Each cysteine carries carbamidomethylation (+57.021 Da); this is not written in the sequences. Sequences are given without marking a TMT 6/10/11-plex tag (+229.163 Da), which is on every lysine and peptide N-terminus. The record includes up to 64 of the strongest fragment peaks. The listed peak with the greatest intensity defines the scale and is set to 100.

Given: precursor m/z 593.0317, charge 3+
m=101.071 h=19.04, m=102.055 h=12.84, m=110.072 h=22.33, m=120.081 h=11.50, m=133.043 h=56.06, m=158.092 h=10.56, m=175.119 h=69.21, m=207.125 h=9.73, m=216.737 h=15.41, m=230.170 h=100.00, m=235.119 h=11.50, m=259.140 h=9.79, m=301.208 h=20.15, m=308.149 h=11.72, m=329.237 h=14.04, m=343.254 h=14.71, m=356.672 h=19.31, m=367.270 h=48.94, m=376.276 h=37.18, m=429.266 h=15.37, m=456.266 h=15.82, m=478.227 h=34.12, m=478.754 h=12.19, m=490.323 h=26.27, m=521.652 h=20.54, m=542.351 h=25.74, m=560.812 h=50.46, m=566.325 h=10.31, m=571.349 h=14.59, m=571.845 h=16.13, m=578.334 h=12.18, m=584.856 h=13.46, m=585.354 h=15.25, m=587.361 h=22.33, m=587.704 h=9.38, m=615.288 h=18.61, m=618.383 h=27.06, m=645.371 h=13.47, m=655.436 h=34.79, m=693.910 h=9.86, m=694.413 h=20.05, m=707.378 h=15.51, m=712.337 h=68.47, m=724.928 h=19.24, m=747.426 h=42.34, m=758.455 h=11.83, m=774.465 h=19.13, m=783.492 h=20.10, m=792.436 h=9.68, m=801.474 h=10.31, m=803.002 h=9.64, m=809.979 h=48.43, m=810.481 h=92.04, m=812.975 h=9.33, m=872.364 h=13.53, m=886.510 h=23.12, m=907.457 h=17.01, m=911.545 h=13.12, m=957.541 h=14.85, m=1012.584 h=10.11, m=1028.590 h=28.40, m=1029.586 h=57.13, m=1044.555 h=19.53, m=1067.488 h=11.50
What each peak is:
230.170	whole tag
367.270	y2^2
376.276	y1
587.361	parent-NH3^3
1044.555	b8
724.928	y9^2
101.071	immonium Q
329.237	b1
Proposed sequence: VNSLSQADKK - 55%
Probably mixed in: LFQECCPHSTDR/3 at m/z 593.61, with y1 175.119, y4 478.227, b2 490.323, y5 615.288, b3 618.383, y6 712.337, b4 747.426, y7 872.364, b5 907.457, b6 1067.488

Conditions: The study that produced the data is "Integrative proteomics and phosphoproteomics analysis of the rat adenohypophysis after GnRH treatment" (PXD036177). Organism(s): Rattus norvegicus. Experimental condition: material: adenohypophysis; multiplexed conditions: negative control and GnRH (gonadorelin) treated. Proteins were digested with trypsin. The mass spectrometer used was Q Exactive HF, with HCD as the fragmentation method.